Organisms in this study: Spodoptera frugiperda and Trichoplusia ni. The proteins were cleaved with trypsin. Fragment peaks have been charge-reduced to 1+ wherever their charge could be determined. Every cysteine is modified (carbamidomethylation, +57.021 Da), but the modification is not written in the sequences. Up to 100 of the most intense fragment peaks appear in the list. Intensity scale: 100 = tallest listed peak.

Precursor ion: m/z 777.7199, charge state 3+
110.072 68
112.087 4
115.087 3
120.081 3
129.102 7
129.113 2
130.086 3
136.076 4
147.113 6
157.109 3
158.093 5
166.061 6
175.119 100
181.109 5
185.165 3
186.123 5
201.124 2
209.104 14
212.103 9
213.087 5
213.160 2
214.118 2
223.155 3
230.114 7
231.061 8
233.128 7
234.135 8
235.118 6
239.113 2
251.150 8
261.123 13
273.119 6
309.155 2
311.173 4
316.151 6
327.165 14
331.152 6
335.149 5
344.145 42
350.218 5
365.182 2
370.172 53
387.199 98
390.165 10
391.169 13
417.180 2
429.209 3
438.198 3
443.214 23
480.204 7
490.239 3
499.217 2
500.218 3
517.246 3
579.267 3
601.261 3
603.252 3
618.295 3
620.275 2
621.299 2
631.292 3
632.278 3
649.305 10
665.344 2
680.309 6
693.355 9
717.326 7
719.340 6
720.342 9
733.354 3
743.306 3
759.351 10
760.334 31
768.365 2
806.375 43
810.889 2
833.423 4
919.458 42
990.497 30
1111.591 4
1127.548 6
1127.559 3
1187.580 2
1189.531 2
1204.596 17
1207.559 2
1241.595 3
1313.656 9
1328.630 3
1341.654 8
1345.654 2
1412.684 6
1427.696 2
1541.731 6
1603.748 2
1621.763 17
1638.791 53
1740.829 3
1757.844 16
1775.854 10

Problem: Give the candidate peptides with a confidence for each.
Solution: DDIVIHPNVSNHAISTQNNSR
How sure: confident
Not ruled out: none

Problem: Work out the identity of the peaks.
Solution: Imm-H at 110.072 | Imm-R-NH3 at 112.087 | Imm-R at 129.113 | y(1)-H2O at 157.109 | y(1)-NH3 at 158.093 | y(1) at 175.119 | HA-CO internal at 181.109 | IV-CO internal at 185.165 | NV-CO internal at 186.123 | IS internal at 201.124 | HA internal at 209.104 | PN internal at 212.103 | IV internal at 213.160 | NV internal at 214.118 | IH-CO internal at 223.155 | TQ internal at 230.114 | b(2) at 231.061 | HP internal at 235.118 | IH internal at 251.150 | PNV internal at 311.173 | a(3) at 316.151 | b(3) at 344.145 | VIH internal at 350.218 | b(4) at 443.214 | y(4) at 490.239 | y(5) at 618.295 | y(11)++ at 621.299 | PNVSNH internal at 649.305 | b(6) at 693.355 | y(6) at 719.340 | y(7) at 806.375 | y(15)-H2O++ at 810.889 | y(8) at 919.458 | y(9) at 990.497 | y(10) at 1127.559 | b(11) at 1204.596 | y(11) at 1241.595 | a(12) at 1313.656 | y(12) at 1328.630 | b(12) at 1341.654 | b(13) at 1412.684 | y(13) at 1427.696 | y(14) at 1541.731 | y(15)-NH3 at 1621.763 | y(15) at 1638.791 | y(16)-H2O at 1757.844 | y(16) at 1775.854

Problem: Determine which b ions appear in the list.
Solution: b2, b3, b4, b6, b11, b12 and b13.

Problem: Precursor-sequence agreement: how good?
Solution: The m/z should be 777.7194 in theory, so the error is +0.7 ppm.

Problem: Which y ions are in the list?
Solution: y1, y4, y5, y6, y7, y8, y9, y10, y11, y12, y13, y14, y15 and y16.